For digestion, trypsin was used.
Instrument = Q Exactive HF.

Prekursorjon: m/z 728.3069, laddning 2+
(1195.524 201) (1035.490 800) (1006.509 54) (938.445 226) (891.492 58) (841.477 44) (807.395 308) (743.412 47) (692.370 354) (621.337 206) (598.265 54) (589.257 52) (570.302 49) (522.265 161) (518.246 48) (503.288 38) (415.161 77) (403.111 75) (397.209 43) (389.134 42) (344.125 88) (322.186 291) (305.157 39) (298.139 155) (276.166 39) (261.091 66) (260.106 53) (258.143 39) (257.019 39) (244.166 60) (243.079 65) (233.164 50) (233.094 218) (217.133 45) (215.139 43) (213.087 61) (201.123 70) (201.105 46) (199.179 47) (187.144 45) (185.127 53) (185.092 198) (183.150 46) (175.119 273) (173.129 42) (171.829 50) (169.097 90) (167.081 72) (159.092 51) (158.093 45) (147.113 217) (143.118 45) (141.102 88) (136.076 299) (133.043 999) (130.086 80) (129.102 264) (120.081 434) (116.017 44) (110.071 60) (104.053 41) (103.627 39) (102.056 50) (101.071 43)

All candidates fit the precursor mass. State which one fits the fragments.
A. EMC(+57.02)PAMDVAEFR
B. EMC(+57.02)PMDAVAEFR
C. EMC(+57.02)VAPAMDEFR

B
Matching the b and y ions to the spectrum gives 10 for A, 12 for B and 7 for C.

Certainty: very strong
Fragment assignments: 175.119 [y1], 322.186 [y2], 522.265 [y4], 621.337 [y5], 692.370 [y6], 807.395 [y7], 938.445 [y8], 1035.490 [y9], 518.246 [y9^2], 1195.524 [y10], 598.265 [y10^2], 261.091 [b2], 158.093 [y1-NH3], 305.157 [y2-NH3], 589.257 [y10-H2O^2], 243.079 [b2-H2O], 403.111 [b3-H2O], 102.056 [a1], 233.094 [a2], 344.125 [internal PMD], 389.134 [internal MC(+57.02)P], 415.161 [internal PMDA], 104.053 [M immonium], 120.081 [F immonium], 133.043 [C(cam) immonium]